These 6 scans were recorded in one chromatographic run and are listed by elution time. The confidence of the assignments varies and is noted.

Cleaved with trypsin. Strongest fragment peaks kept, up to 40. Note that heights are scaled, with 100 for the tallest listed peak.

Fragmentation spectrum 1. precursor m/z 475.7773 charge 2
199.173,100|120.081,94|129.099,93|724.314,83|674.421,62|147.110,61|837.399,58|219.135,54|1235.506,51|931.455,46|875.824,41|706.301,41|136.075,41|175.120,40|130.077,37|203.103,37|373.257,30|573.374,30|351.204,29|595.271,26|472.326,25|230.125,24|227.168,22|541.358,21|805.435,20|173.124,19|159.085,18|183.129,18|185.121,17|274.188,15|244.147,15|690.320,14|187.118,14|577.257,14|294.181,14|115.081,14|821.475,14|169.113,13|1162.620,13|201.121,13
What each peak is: 175.120 y1 +R, 274.188 y2 +V, 373.257 y3 +V, 472.326 y4 +V, 573.374 y5 +T, 674.421 y6 +T, 120.081 immonium F
First choice: QFTTVVVR selected as M+1
Conf.: 99%
Modifications: none | Monoisotopic mass: 948.5393 Da | Residues whose order the peaks leave open: Q1-F2

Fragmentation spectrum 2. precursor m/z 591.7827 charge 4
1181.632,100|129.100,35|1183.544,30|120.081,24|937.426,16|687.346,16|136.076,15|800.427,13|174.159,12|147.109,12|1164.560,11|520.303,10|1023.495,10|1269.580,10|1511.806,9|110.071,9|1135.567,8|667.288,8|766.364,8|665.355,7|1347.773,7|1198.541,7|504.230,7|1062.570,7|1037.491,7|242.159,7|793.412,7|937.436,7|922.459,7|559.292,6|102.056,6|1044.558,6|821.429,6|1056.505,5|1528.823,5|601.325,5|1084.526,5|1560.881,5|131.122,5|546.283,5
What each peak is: 665.355 y5, 793.412 y6 +Q, 922.459 y7 +E, 1023.495 y8 +T, 504.230 b4, 667.288 b5 +Y, 766.364 b6 +V, 937.426 b8 +NG, 1198.541 b10 +FN, 1269.580 b11 +A, 102.056 immonium E, 110.071 immonium H, 120.081 immonium F, 136.076 immonium Y
First choice: HHQTYVNGFNAATEQFEELK selected as M+1
Conf.: 99%
Modifications: none | Monoisotopic mass: 2362.0978 Da | Residues whose order the peaks leave open: H1-T4, N7-G8, F9-N10, F16-K20

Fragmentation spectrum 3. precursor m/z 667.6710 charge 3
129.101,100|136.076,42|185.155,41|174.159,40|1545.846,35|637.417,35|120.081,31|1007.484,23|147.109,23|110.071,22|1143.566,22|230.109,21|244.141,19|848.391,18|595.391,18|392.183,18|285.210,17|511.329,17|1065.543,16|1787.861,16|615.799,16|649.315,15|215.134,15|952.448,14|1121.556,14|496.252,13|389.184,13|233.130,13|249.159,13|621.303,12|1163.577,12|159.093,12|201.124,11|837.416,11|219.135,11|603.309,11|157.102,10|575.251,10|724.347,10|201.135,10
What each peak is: 724.347 y6, 952.448 y8 +DI, 1065.543 y9 +I, 837.416 y15++, 1787.861 y16 +N, 1163.577 b11, 129.101 y1-H2O, 110.071 immonium H, 120.081 immonium F
First choice: LVNASHQNAIDISFVEDK selected as M+1
Conf.: 45%
Other contenders: LVN[Deamidated]ASHQNAIDISFVEDK (35%)
Either deamidation, or the instrument picked a heavier isotope.

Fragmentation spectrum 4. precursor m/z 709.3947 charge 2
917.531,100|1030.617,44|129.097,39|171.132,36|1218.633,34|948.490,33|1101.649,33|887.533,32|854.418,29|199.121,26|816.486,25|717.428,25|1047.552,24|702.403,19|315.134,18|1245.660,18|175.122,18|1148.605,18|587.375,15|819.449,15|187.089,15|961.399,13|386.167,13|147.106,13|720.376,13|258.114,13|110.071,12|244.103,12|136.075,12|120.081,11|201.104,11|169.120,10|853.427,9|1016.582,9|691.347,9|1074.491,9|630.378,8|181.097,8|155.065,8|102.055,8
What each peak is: 175.122 y1 +R, 717.428 y7, 887.533 y9 +GL, 1016.582 y10 +E, 1218.633 y12 +DS, 102.055 immonium E
First choice: VVDSEGLSALALSR selected as M+1
Conf.: 80%

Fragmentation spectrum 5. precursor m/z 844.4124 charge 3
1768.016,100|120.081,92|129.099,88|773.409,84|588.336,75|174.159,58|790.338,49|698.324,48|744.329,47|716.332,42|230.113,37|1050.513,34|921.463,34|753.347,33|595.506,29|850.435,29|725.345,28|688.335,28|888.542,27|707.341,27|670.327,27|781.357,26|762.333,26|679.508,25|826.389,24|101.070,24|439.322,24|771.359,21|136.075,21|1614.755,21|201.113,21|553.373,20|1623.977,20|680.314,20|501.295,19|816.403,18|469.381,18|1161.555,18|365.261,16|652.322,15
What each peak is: 588.336 y6, 850.435 y8 +FD, 921.463 y9 +A, 1050.513 y10 +E, 1161.555 y11-NH3, 101.070 immonium Q, 120.081 immonium F, 136.075 immonium Y
First choice: LSQYLSQGQEAFQEAFDPSSVAK selected as M+1
Conf.: 60%

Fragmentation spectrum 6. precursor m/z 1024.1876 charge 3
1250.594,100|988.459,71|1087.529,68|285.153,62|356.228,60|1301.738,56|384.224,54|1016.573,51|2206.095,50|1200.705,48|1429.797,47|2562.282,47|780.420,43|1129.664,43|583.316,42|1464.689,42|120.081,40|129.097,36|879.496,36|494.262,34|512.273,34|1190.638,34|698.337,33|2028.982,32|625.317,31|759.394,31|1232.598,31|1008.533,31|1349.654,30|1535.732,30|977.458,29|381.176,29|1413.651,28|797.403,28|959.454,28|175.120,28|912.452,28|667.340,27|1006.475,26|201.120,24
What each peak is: 175.120 y1 +R, 977.458 y8, 1349.654 y11 +KDE, 2206.095 y19, 2562.282 y22 +VQE, 959.454 y8-H2O, 120.081 immonium F
First choice: TTFGVVQEPFLVALSEKDEFTPENVDR selected as M+3
Conf.: 40%